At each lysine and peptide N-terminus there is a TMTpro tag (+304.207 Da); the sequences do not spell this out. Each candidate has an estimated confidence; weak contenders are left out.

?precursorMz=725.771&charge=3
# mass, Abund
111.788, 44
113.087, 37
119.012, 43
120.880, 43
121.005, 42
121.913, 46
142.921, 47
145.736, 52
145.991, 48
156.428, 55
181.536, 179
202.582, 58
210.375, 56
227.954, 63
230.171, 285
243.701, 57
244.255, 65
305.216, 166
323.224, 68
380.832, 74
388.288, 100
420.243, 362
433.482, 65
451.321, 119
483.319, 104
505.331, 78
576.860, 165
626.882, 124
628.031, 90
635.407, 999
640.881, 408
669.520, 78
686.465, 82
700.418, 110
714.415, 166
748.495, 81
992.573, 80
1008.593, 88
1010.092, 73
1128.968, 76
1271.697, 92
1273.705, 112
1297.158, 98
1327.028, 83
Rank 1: DIKWEFIPSK (confidence 99%)
Molecular formula: C85[13C]21H166N16[15N]6O25 | Theoretical neutral mass: 2174.2921 Da | Explained intensity: 46% | Bond coverage: 6 of 9 | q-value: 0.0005 | From protein: V-type proton ATPase catalytic subunit A (Atp6v1a, P50516) | Protein's organism: Mus musculus | Precursor neutral mass: 2174.291 Da | Order not shown by the fragments: I2-K3, W4-E5, P8-S9
Peaks accounted for: y1+ (451.321); y3+ (635.407); y4+ (748.495); b1+ (420.243); b3++ (483.319); b5++ (640.881); b6++ (714.415); a2+ (505.331); tag ion (305.216)

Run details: The analysed material came from Mus musculus. Sample details: strain: Ts65Dn x B6C3F1 offspring; material: cerebral cortex synaptic fraction; extract: Triton-insoluble synaptic fraction. Digested with trypsin. MS used: Orbitrap Fusion.